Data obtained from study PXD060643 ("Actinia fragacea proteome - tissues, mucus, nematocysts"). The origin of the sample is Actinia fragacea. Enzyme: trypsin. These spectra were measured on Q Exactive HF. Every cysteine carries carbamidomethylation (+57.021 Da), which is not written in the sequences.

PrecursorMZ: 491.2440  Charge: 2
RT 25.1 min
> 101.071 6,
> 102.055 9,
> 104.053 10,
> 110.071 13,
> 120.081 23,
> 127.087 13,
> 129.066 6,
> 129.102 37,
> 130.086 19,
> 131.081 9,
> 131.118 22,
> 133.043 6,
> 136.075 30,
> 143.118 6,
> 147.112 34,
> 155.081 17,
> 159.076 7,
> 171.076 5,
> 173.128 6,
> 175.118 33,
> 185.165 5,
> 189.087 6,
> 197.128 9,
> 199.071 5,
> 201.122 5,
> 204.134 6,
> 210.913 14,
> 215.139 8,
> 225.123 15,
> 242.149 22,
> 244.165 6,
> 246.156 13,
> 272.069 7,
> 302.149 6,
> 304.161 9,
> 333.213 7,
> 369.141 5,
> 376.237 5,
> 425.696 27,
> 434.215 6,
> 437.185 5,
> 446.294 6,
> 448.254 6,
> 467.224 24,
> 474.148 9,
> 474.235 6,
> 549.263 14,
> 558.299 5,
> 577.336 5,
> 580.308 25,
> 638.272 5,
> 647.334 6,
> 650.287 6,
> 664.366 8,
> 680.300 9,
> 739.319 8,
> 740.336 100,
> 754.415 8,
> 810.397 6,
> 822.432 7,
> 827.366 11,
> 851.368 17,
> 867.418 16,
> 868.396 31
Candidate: IQCLYER
Certainty: confident
PTMs: only the fixed ones | Molecular formula: C42H68N12O13S | Precursor error: -1.5 ppm | Bonds covered: 6 of 6 | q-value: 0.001 | Protein match: Squamous cell carcinoma antigen recognized by T-cells 3-like (LOC116305737, A0A6P8IW49) | Residues: 299-305 | Precursor neutral mass: 980.473 Da
Peak annotations:
> 101.071 6 [Imm-Q],
> 102.055 9 [Imm-E],
> 104.053 10 [?],
> 110.071 13 [?],
> 120.081 23 [?],
> 127.087 13 [?],
> 129.066 6 [?],
> 129.102 37 [?],
> 130.086 19 [?],
> 131.081 9 [?],
> 131.118 22 [?],
> 133.043 6 [Imm-C(cam)],
> 136.075 30 [Imm-Y],
> 143.118 6 [?],
> 147.112 34 [?],
> 155.081 17 [?],
> 159.076 7 [?],
> 171.076 5 [?],
> 173.128 6 [?],
> 175.118 33 [y1+],
> 185.165 5 [?],
> 189.087 6 [?],
> 197.128 9 [?],
> 199.071 5 [?],
> 201.122 5 [?],
> 204.134 6 [?],
> 210.913 14 [?],
> 215.139 8 [?],
> 225.123 15 [b2-NH3+],
> 242.149 22 [b2+],
> 244.165 6 [?],
> 246.156 13 [?],
> 272.069 7 [?],
> 302.149 6 [?],
> 304.161 9 [y2+],
> 333.213 7 [?],
> 369.141 5 [?],
> 376.237 5 [?],
> 425.696 27 [y6-H2O++],
> 434.215 6 [?],
> 437.185 5 [int(CLY)],
> 446.294 6 [?],
> 448.254 6 [?],
> 467.224 24 [y3+],
> 474.148 9 [?],
> 474.235 6 [?],
> 549.263 14 [?],
> 558.299 5 [?],
> 577.336 5 [?],
> 580.308 25 [y4+],
> 638.272 5 [?],
> 647.334 6 [?],
> 650.287 6 [?],
> 664.366 8 [?],
> 680.300 9 [?],
> 739.319 8 [?],
> 740.336 100 [y5+],
> 754.415 8 [?],
> 810.397 6 [?],
> 822.432 7 [?],
> 827.366 11 [?],
> 851.368 17 [y6-NH3+],
> 867.418 16 [?],
> 868.396 31 [y6+]